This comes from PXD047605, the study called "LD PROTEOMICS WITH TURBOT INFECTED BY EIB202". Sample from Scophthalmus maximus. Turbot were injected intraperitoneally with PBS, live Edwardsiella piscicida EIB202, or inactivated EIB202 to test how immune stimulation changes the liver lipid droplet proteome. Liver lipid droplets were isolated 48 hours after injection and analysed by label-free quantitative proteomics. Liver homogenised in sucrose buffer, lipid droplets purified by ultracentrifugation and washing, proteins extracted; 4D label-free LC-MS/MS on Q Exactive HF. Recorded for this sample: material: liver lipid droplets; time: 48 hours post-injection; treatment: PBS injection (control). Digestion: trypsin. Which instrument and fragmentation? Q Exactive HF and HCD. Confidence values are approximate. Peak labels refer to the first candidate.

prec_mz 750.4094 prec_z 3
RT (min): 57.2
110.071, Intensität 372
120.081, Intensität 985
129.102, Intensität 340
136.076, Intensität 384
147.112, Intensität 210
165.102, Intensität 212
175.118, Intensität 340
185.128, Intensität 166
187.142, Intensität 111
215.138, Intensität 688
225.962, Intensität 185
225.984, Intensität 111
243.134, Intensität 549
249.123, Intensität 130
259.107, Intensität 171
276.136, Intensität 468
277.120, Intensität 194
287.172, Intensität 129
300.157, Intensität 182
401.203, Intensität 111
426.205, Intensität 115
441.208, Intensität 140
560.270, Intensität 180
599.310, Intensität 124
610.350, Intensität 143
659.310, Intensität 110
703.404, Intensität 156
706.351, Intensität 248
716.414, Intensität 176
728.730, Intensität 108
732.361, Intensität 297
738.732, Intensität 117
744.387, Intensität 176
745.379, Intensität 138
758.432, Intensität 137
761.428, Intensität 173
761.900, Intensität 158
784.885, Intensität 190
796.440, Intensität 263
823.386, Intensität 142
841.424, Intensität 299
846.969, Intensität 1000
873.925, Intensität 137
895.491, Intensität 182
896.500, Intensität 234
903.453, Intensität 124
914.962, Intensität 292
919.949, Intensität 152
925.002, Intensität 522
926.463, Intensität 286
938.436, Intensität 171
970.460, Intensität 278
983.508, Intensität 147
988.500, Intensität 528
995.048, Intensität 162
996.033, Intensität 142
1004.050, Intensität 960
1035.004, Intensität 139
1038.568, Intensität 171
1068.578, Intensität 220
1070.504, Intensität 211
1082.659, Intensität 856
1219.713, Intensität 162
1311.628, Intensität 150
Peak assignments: y1 175.118, y10 1082.659, y11 1219.713, y11^2 610.350, y13^2 703.404, y15^2 796.440, y16^2 846.969, y17^2 896.500, y18^2 925.002, y20^2 1004.050, y21^2 1068.578, b2 243.134, b3 300.157, b4 401.203, y20-18^2 995.048, a2 215.138, immonium H 110.071
Best match: LEGTGVTAN[Deamidated]SVHPGIVLTDVIR - 95%
Mods: deamidation on N9
Elemental formula: C98H165N27O33
Theoretical neutral mass: 2248.2063 Da
Bond coverage: 11 of 21